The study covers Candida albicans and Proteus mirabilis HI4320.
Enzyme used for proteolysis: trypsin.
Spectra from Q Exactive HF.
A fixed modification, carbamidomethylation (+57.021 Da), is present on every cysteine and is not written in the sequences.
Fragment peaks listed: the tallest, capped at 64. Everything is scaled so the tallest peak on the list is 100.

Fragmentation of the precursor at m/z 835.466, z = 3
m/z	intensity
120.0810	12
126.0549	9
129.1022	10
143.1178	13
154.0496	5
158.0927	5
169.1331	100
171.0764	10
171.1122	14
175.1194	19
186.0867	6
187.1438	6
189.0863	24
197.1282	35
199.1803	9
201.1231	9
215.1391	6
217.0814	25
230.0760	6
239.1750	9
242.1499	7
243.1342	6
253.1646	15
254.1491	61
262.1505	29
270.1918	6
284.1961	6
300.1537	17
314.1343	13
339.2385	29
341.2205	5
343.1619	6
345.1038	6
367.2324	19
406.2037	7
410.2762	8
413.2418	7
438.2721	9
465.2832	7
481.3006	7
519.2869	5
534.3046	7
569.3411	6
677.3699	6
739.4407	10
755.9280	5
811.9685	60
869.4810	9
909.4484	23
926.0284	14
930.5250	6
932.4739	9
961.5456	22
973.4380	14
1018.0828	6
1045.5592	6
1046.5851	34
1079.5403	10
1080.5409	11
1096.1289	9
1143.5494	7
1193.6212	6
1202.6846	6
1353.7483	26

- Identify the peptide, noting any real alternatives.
  SEPVGLALDIRPPTQALNLLSGSR 99%

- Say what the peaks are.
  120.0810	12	n/a
126.0549	9	n/a
129.1022	10	n/a
143.1178	13	n/a
154.0496	5	n/a
158.0927	5	y(1)-NH3
169.1331	100	n/a
171.0764	10	n/a
171.1122	14	n/a
175.1194	19	y(1)
186.0867	6	n/a
187.1438	6	n/a
189.0863	24	a(2)
197.1282	35	n/a
199.1803	9	n/a
201.1231	9	n/a
215.1391	6	n/a
217.0814	25	b(2)
230.0760	6	n/a
239.1750	9	n/a
242.1499	7	int(GLA)
243.1342	6	n/a
253.1646	15	n/a
254.1491	61	int(PVG)
262.1505	29	y(2)
270.1918	6	n/a
284.1961	6	n/a
300.1537	17	int(ALD)
314.1343	13	b(3)
339.2385	29	n/a
341.2205	5	int(LNL)
343.1619	6	n/a
345.1038	6	n/a
367.2324	19	int(PVGL)
406.2037	7	y(4)
410.2762	8	n/a
413.2418	7	int(LALD)
438.2721	9	int(PVGLA)
465.2832	7	n/a
481.3006	7	n/a
519.2869	5	y(5)
534.3046	7	n/a
569.3411	6	n/a
677.3699	6	y(13)(2+)
739.4407	10	n/a
755.9280	5	n/a
811.9685	60	y(15)(2+)
869.4810	9	y(16)(2+)
909.4484	23	n/a
926.0284	14	y(17)(2+)
930.5250	6	n/a
932.4739	9	n/a
961.5456	22	y(18)(2+)
973.4380	14	n/a
1018.0828	6	y(19)(2+)
1045.5592	6	n/a
1046.5851	34	y(20)(2+)
1079.5403	10	n/a
1080.5409	11	n/a
1096.1289	9	y(21)(2+)
1143.5494	7	n/a
1193.6212	6	n/a
1202.6846	6	n/a
1353.7483	26	y(13)

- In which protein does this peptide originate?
  Outer membrane protein assembly factor BamC (nlpB, B4EY77, Proteus mirabilis), residues 73 to 96.